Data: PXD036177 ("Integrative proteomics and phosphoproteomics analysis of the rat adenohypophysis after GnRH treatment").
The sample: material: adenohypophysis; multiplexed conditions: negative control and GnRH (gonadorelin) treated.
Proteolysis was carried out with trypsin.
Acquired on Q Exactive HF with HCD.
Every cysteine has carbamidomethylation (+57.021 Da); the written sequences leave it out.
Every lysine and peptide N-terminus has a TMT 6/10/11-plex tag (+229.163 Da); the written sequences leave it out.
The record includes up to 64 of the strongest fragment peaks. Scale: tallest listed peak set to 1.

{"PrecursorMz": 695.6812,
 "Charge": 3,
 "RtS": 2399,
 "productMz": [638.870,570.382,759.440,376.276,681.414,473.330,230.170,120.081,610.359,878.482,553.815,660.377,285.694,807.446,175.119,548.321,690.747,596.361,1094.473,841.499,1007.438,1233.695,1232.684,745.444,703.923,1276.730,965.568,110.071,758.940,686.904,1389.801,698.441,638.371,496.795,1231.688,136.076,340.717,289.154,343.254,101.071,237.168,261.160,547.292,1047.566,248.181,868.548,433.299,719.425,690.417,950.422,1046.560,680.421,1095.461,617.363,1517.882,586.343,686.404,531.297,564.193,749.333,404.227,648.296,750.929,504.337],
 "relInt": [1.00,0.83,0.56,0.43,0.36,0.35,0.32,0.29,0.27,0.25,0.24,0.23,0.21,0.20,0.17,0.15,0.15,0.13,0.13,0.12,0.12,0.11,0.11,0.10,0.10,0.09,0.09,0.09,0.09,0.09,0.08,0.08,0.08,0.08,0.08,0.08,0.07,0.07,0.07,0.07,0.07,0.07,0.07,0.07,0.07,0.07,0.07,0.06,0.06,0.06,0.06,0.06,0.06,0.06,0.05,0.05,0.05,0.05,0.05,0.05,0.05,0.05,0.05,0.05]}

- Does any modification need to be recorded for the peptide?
  None to report.

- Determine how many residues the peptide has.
  Length: 17 residues.

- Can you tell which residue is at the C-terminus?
  Arginine, written R.

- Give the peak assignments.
  y1 +R 175.119, y5 648.296, y8 +SNT 950.422, y9 +G 1007.438, y10 +S 1094.473, b3 +TES 547.292, b4 +I 660.377, b5 +F 807.446, b6 +A 878.482, imm(F) 120.081, whole tag 230.170

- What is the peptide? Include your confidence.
  TESIFALSGSNTENTER - 0.99
Probable second peptide in the scan: EKFENLGIQPPK (3+, m/z 696.42): y1 376.276, y2 473.330, y3 570.382, y4 698.441, y6 868.548, b7 1276.730, b9 1517.882